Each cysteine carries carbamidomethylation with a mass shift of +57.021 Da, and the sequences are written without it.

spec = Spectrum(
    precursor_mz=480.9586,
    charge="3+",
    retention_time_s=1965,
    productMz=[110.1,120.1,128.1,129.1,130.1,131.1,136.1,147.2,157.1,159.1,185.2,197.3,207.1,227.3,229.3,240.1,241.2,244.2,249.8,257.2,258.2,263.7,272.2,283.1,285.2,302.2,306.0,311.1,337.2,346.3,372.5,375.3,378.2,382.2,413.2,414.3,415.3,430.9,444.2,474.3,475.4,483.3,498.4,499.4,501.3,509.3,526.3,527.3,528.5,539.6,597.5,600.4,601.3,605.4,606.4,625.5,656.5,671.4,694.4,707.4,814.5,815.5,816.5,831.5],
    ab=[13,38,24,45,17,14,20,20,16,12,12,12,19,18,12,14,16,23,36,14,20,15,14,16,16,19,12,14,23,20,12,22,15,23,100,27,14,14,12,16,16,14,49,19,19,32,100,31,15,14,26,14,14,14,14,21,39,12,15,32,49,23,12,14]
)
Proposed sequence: KIALLACAVEKPK
Reliability: high
Also possible: none found
Monoisotopic mass: 1439.8534 Da; Precursor mass error: +0.4 ppm; Matched intensity: 22%; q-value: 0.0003; Precursor neutral mass: 1439.854 Da
Fragment ions:
526.3,b10-H2O(2+)
129.1,y1-H2O
244.2,y2
147.2,y1
501.3,y4
285.2,a3
157.1,b3(2+)
483.3,y4-H2O
600.4,y5 or y11(2+)
539.6,b5
831.5,y7
671.4,y6
306.0,b6(2+)

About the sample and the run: The sample comes from Toxoplasma gondii. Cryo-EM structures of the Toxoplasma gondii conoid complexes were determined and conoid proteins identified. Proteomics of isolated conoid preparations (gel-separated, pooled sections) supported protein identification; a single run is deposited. Protease: trypsin. Run on Orbitrap Eclipse. Expect fragment mass errors of up to 0.5 m/z.